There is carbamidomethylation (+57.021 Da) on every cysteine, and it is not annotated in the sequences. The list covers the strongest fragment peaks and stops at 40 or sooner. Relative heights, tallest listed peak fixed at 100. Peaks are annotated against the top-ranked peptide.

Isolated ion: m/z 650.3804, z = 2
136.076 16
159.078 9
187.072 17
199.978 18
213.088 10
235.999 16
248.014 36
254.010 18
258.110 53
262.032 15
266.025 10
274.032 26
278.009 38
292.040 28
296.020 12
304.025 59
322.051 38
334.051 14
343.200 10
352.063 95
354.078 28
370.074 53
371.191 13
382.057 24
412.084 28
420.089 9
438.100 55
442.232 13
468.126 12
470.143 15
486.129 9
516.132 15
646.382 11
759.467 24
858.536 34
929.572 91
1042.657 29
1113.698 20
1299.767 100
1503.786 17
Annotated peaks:
a2 159.078
b2 187.072
b3 258.110
a4 343.200
b4 371.191
b5 442.232
y5 646.382
y6 759.467
y7 858.536
y8 929.572
y9 1042.657
y10 1113.698
prec 1299.767
Match: N[Deamidated]AAIAVLEELKK
Confidence in the match: 95%
Calculated monoisotopic mass: 1298.7446 Da
Mass error: +1.3 ppm
Share of listed intensity explained: 37%
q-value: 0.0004
Taxon: Homo sapiens

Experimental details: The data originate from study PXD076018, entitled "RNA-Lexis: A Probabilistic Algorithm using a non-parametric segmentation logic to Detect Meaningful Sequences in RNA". Sampled organism(s): Homo sapiens. Digestion: trypsin. The mass spectrometer was Orbitrap Exploris 480. Multiply charged fragments may be listed at their singly charged m/z, since the data were charge-deconvoluted.